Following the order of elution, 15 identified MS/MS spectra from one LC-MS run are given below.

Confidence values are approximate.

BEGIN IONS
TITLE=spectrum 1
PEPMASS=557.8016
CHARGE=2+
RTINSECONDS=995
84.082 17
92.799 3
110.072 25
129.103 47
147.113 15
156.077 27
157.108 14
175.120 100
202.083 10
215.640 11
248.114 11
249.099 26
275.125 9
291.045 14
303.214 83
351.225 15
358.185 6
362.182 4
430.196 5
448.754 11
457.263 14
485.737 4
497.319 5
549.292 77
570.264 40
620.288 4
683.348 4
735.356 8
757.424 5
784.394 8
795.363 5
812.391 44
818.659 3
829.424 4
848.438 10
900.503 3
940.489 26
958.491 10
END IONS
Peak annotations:
175.120	y1 +R
303.214	y2 +K
757.424	y6
958.491	y8 +SN
358.185	b3 +RSN
570.264	b5 +PD
683.348	b6 +L
812.391	b7 +E
940.489	b8 +K
157.108	y1-H2O
795.363	b7-NH3
784.394	a7
549.292	prec-NH3++
202.083	internal SN
84.082	immonium K-NH3
Leading candidate: RSNPDLEKR
Assignment confidence: 99%
Modifications: none | Precursor error: -0.4 ppm | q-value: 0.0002 | Species: Mus musculus

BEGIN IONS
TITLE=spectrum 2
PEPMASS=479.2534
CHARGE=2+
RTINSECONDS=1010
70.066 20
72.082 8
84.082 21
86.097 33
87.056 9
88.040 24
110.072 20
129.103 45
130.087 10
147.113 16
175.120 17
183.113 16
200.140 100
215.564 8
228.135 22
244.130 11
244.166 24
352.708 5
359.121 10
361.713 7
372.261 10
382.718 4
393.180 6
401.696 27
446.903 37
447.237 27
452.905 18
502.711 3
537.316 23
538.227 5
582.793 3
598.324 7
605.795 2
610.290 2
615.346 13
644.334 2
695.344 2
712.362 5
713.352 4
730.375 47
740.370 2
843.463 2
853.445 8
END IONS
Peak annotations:
147.113	y1 +K
244.166	y2 +P
372.261	y3 +K
615.346	y5 +QD
730.375	y6 +D
843.463	y7 +L
228.135	b2 +NL
129.103	y1-H2O
130.087	y1-NH3
598.324	y5-NH3
712.362	y6-H2O
713.352	y6-NH3
87.056	a1
200.140	a2
244.130	internal DK
359.121	internal DQD
70.066	immonium P
84.082	immonium K-NH3
86.097	immonium L/I
88.040	immonium D
Leading candidate: NLDQDKPK
Assignment confidence: 99%
Modifications: none | Precursor error: -0.5 ppm | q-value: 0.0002 | Species: Mus musculus

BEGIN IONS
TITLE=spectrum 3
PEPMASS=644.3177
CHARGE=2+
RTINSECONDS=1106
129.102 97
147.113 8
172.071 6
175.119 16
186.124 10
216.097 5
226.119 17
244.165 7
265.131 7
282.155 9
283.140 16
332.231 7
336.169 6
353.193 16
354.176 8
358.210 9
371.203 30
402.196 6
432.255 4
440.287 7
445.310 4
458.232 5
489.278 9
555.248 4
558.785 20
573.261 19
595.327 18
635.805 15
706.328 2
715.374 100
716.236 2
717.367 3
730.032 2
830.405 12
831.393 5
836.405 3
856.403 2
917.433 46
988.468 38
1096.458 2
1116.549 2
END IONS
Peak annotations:
175.119	y1 +R
489.278	y5
715.374	y7 +PE
830.405	y8 +D
917.433	y9 +S
988.468	y10 +A
1116.549	y11 +K
558.785	y11++
172.071	b2 +GN
371.203	b4 +KA
458.232	b5 +S
573.261	b6 +D
282.155	b3-H2O
283.140	b3-NH3
353.193	b4-H2O
354.176	b4-NH3
555.248	b6-H2O
635.805	prec-NH3++
402.196	internal KASD
Leading candidate: GNKASDPESGVAR
Assignment confidence: 99%
Modifications: none | Precursor error: -0.5 ppm | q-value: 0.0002 | Species: Mus musculus

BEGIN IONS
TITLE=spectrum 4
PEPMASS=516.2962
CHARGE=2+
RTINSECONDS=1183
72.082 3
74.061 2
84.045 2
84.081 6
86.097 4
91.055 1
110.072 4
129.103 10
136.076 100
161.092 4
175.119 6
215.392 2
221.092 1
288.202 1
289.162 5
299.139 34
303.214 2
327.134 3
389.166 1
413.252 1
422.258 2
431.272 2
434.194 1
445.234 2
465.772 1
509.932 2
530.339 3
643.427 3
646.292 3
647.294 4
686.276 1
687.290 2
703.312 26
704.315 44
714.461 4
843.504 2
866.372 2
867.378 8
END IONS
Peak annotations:
303.214	y2 +RK
431.272	y3 +Q
530.339	y4 +V
643.427	y5 +L
714.461	y6 +A
843.504	y7 +E
422.258	y7++
465.772	y8++ +S
389.166	b4
129.103	y1-H2O
413.252	y7-H2O++
74.061	a1
161.092	a2
72.082	immonium V
84.045	immonium E-H2O
84.081	immonium K-NH3
86.097	immonium L/I
Leading candidate: TSEALVQRK
Assignment confidence: 90%
Modifications: none | Precursor error: +0.7 ppm | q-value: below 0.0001 | Species: Mus musculus

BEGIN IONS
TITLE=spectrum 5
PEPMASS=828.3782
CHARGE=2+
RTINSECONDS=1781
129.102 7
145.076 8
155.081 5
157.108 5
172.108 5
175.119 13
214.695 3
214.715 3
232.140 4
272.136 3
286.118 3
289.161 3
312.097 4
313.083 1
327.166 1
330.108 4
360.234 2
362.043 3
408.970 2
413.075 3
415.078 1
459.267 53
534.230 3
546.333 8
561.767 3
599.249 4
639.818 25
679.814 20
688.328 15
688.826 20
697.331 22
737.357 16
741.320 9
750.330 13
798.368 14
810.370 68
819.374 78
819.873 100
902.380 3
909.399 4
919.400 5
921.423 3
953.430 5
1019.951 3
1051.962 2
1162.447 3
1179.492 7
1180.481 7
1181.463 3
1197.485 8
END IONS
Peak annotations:
175.119	y1 +R
232.140	y2 +G
289.161	y3 +G
459.267	y5 +GI
737.357	y7 +YD
909.399	y9 +GD
561.767	y11++ +GR
639.818	y12++ +R
697.331	y13++ +D
534.230	b4
919.400	b8
1197.485	b10 +YD
599.249	b10++
741.320	b14++
157.108	y1-H2O
272.136	y3-NH3
688.328	y13-H2O++
902.380	b8-NH3
819.374	prec-H2O++
819.873	prec-NH3++
688.826	y13-H2O++ isotope
Leading candidate: FDDRGRGDYDGIGGR
Assignment confidence: 99%
Modifications: none | Precursor error: -1.8 ppm | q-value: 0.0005 | Species: Mus musculus

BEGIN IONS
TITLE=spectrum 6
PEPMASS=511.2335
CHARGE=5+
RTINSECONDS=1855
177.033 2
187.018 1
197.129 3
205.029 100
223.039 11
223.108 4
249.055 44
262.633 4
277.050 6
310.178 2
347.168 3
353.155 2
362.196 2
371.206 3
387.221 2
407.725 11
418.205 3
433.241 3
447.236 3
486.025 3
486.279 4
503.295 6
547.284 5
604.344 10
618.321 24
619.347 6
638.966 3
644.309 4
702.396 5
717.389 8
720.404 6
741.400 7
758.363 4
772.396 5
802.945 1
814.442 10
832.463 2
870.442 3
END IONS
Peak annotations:
503.295	y4
604.344	y5 +T
741.400	y6 +H
371.206	y6++
870.442	y7 +E
644.309	y11++
758.363	y13++ +DL
353.155	b3 +SQH
362.196	y6-H2O++
Leading candidate: SQHQASSSSHDLSGSWEHTSLQR
Assignment confidence: 90%
Modifications: none | Precursor error: -4.9 ppm | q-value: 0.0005 | Species: Mus musculus

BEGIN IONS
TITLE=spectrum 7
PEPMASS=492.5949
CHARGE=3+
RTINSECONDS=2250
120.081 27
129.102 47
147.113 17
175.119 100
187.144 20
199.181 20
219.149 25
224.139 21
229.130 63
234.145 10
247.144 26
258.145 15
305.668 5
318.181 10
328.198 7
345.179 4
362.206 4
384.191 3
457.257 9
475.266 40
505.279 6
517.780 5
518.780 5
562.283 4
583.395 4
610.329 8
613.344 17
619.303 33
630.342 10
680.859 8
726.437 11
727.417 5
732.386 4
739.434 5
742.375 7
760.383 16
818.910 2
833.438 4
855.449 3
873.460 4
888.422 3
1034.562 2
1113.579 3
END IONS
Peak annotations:
147.113	y1 +K
234.145	y2 +S
362.206	y3 +Q
562.283	y5 +EA
619.303	y6 +G
732.386	y7 +L
833.438	y8 +T
129.102	y1-H2O
345.179	y3-NH3
384.191	b4-H2O
Leading candidate: ATQTLQTLGEAQSK
Assignment confidence: 90%
Modifications: none | Precursor error: +0.1 ppm | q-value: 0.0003 | Species: Mus musculus

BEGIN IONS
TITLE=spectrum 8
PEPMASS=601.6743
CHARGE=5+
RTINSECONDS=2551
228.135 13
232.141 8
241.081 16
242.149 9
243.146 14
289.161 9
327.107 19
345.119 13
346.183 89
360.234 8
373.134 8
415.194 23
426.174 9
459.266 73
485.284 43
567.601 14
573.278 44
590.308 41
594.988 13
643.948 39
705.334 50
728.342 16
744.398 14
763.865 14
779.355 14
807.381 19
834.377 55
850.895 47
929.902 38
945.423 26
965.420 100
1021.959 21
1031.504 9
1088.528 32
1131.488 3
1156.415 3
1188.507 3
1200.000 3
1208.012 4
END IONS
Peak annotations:
289.161	y2 +NR
346.183	y3 +G
459.266	y4 +L
590.308	y5 +M
705.334	y6 +D
834.377	y7 +E
929.902	b16++
965.420	b17++ +A
643.948	b17+++
1021.959	b18++ +L
573.278	y5-NH3
242.149	internal LQ
373.134	internal QED
Leading candidate: KLTDTSKDDENHEESEALQEDMLGNR
Assignment confidence: 90%
Modifications: none | Precursor error: -0.4 ppm | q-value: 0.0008 | Species: Mus musculus

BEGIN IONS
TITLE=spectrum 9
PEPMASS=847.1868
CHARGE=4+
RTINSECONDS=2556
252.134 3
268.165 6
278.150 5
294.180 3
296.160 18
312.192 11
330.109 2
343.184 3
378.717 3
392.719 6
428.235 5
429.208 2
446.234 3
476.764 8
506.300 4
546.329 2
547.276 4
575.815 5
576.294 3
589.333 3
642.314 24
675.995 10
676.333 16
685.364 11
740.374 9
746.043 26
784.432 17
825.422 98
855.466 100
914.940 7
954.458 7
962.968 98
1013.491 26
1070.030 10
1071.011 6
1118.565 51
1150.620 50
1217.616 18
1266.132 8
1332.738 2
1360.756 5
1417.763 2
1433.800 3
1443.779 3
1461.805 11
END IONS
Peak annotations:
547.276	y15+++
962.968	y18++ +PTS
642.314	y18+++
1013.491	y19++ +T
675.995	y19+++
1070.030	y20++ +L
1118.565	y21++ +P
746.043	y21+++
1217.616	y23++ +PT
1266.132	y24++ +P
685.364	b6
343.184	b6++
784.432	b7 +V
392.719	b7++
855.466	b8 +A
428.235	b8++
476.764	b9++ +P
1150.620	b11 +PT
575.815	b11++
1360.756	b13 +PL
1461.805	b14 +T
954.458	y18-NH3++
268.165	internal VAP
278.150	internal PPT-H2O
294.180	internal TPL-H2O
296.160	internal PPT
312.192	internal TPL
506.300	internal PPTPL
676.333	y19+++ isotope
Leading candidate: LRGTQEVAPPTPLTPTSHTANTSPRPVSGMER
Assignment confidence: 90%
Modifications: none | Precursor error: -0.8 ppm | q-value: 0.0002 | Species: Mus musculus

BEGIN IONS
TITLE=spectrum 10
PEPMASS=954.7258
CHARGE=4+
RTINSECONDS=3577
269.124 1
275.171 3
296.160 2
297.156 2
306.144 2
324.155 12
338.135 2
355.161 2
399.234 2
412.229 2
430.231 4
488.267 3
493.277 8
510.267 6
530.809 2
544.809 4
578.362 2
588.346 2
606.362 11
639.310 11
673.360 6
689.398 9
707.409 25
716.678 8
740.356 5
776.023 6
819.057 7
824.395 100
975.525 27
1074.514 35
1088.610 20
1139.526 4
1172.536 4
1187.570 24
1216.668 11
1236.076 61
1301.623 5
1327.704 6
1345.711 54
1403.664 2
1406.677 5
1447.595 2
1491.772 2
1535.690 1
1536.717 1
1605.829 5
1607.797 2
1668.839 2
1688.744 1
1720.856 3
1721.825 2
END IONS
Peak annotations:
275.171	y2 +QK
412.229	y3 +H
1491.772	y13
1605.829	y14 +N
1720.856	y15 +D
1074.514	y19++
716.678	y19+++
1187.570	y21++ +PE
824.395	y22+++ +P
493.277	b4
606.362	b5 +I
707.409	b6 +T
975.525	b10
488.267	b10++
1088.610	b11 +L
544.809	b11++
1216.668	b12 +Q
1345.711	b13 +E
673.360	b13++
1721.825	y32-H2O++
588.346	b5-H2O
689.398	b6-H2O
1327.704	b13-H2O
578.362	a5
269.124	internal PGGG
306.144	internal EPP-H2O
324.155	internal EPP
355.161	internal QEP
510.267	internal PGGGLQ
Leading candidate: ELLHITPGGGLQEPPEPSQDDNPTQVRWPGSAHQK
Assignment confidence: 90%
Modifications: none | Precursor error: +2.0 ppm | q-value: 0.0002 | Species: Mus musculus

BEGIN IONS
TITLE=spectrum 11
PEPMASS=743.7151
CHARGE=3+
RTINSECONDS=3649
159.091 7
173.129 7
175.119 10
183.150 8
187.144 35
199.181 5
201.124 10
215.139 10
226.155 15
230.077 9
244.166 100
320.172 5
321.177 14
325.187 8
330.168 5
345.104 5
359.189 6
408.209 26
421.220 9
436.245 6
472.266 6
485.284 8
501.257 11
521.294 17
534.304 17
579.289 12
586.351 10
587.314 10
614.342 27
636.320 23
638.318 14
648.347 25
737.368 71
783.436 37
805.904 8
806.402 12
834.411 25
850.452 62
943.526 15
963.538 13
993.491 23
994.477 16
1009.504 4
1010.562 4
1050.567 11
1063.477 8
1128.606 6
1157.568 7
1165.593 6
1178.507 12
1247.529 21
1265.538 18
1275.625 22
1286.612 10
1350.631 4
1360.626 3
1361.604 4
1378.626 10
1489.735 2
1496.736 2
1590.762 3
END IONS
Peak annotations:
244.166	y2 +PK
359.189	y3 +D
943.526	y8
472.266	y8++
501.257	b4
614.342	b5 +L
436.245	b7++ +KE
1157.568	b11
579.289	b11++
1286.612	b12 +E
805.904	b15++ +PLN
993.491	b18++ +FLD
226.155	y2-H2O
230.077	internal GGD
325.187	internal PLN
159.091	immonium W
806.402	b15++ isotope
Leading candidate: SRAWLKEGGGDEPLNFLDPK
Assignment confidence: 90%
Modifications: none | Precursor error: +0.4 ppm | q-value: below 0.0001 | Species: Mus musculus
Likely co-fragmented peptide: RYTLNADNDDSLLTDISSSK, 3+, precursor 743.36. Ions: b2 320.172, y3 321.177, y4 408.209, b3 421.220, y5 521.294, b4 534.304, y6 636.320, b5 648.347, y7 737.368, b7 834.411, y8 850.452, y9 963.538, y10 1050.567, b9 1063.477, y11 1165.593, b10 1178.507, b11 1265.538, b12 1378.626

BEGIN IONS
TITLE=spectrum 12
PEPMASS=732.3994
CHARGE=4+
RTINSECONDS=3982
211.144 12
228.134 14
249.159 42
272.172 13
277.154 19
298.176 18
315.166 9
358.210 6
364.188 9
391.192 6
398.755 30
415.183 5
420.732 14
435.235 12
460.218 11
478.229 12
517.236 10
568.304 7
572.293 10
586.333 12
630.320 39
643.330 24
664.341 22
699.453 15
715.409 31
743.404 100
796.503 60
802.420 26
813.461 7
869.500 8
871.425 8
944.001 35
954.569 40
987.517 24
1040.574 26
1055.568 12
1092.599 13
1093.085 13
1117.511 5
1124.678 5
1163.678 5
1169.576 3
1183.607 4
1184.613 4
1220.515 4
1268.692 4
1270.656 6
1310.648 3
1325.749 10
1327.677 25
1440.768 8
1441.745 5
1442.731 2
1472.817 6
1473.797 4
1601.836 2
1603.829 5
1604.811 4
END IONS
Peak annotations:
699.453	y6
796.503	y7 +P
398.755	y7++
954.569	y9 +GT
1124.678	y11 +GI
1325.749	y14 +GGS
1472.817	y15 +F
568.304	y17+++ +TE
944.001	y19++ +PS
987.517	y20++ +S
517.236	b5
630.320	b6 +L
743.404	b7 +I
420.732	b8++ +P
1040.574	b10 +IS
715.409	a7
211.144	internal IP
228.134	internal GIG
298.176	internal PIS
315.166	internal GSGI
415.183	internal PSTE
Leading candidate: SSRGELIPISPSTEFGGSGIGTPPSVLKR
Assignment confidence: 90%
Modifications: none | Precursor error: +4.3 ppm | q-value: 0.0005 | Species: Mus musculus
Likely co-fragmented peptide: IYNSIYIGSQDALIAHYPR, 3+, precursor 732.05. Ions: y2 272.172, b2 277.154, y3 435.235, b4 478.229, y4 572.293, y5 643.330, y7 869.500, y9 1055.568, y11 1270.656, y12 1327.677, y14 1603.829

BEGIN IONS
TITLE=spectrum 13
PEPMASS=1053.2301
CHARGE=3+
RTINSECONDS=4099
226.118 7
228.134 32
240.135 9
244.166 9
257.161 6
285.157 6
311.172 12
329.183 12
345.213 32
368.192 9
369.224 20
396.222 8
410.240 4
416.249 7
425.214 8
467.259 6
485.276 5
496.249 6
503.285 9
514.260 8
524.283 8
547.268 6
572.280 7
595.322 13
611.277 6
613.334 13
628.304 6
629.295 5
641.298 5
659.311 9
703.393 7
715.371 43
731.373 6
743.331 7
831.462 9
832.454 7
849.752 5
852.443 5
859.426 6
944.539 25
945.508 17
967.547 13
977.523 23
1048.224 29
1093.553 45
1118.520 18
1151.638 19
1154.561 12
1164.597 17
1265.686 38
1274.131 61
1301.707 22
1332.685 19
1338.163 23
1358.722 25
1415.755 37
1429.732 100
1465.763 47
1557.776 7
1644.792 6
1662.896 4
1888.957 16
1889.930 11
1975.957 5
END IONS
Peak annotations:
345.213	y3 +PTK
416.249	y4 +A
503.285	y5 +S
703.393	y7 +SL
831.462	y8 +Q
944.539	y9 +L
1662.896	y16
1151.638	y21++
1265.686	y23++ +DI
1465.763	y27++
977.523	y27+++
228.134	b2 +NI
329.183	b3 +T
628.304	b6 +NNA
743.331	b7 +D
485.276	y5-H2O
311.172	b3-H2O
425.214	b4-H2O
611.277	b6-NH3
Leading candidate: NITNNADIQQINRPSNVAHILQSLSAPTK
Assignment confidence: 90%
Modifications: none | Precursor error: +1.4 ppm | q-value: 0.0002 | Species: Mus musculus
Likely co-fragmented peptide: VGGASLGAPAAFGQSPFSQPPAAPHQNTFPPR, 3+, precursor 1053.86. Ions: b4 285.157, y3 369.224, b8 613.334, y9 1093.553, y12 1332.685, y13 1429.732

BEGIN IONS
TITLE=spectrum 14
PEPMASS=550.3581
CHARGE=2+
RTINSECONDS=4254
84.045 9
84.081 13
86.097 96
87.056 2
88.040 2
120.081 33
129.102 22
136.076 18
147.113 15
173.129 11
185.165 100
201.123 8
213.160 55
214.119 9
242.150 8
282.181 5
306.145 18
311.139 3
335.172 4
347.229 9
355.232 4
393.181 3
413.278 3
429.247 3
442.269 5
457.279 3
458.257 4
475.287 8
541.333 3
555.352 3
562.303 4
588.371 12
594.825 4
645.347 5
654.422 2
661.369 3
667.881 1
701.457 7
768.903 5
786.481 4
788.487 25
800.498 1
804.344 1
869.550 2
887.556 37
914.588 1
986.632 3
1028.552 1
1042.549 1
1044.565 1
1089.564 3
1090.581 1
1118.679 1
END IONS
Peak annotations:
147.113	y1 +K
347.229	y3 +LS
475.287	y4 +Q
588.371	y5 +L
701.457	y6 +L
788.487	y7 +S
887.556	y8 +V
986.632	y9 +V
213.160	b2 +LV
129.102	y1-H2O
457.279	y4-H2O
458.257	y4-NH3
869.550	y8-H2O
185.165	a2
173.129	internal SL-CO
201.123	internal SL
242.150	internal LQ
355.232	internal LLQ
413.278	internal VSLL
442.269	internal SLLQ
84.045	immonium Q-NH3
84.081	immonium K-NH3
86.097	immonium L/I
Leading candidate: LVVSLLQLSK
Assignment confidence: 99%
Modifications: none | Precursor error: +0.4 ppm | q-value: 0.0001 | Species: Mus musculus

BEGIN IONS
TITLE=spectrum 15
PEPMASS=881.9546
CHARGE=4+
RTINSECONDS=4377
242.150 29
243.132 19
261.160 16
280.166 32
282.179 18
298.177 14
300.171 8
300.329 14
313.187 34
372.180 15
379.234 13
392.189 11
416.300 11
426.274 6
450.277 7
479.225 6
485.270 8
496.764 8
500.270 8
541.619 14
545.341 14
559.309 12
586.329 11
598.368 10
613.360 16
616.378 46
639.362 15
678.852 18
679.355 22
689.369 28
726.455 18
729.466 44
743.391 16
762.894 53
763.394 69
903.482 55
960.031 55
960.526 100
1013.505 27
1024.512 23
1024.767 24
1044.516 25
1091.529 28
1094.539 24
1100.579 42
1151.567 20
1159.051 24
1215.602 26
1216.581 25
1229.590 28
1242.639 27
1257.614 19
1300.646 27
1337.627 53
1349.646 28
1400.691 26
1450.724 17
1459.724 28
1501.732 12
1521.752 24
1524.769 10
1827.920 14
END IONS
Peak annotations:
416.300	y3 +LRK
545.341	y4 +E
616.378	y5 +A
729.466	y6 +L
1094.539	y19++
1159.051	y20++ +E
1215.602	y21++ +L
1300.646	y23++ +GL
500.270	b4
613.360	b5 +L
726.455	b6 +I
598.368	y5-H2O
298.177	b5-H2O++
Leading candidate: IKEELIAQGLLESEDRPAEDSEDEVLAELRK
Assignment confidence: 90%
Modifications: none | Precursor error: -0.0 ppm | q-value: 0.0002 | Species: Mus musculus

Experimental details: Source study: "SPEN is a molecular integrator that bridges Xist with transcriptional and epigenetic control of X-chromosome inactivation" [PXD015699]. Sample origin: Mus musculus. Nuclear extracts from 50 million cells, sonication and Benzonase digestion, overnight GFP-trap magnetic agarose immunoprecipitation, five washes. The sample: material: nuclear extract; extract: GFP-trap immunoprecipitate. Proteolytic enzyme: trypsin. Which instrument and fragmentation? Q Exactive HF-X and HCD.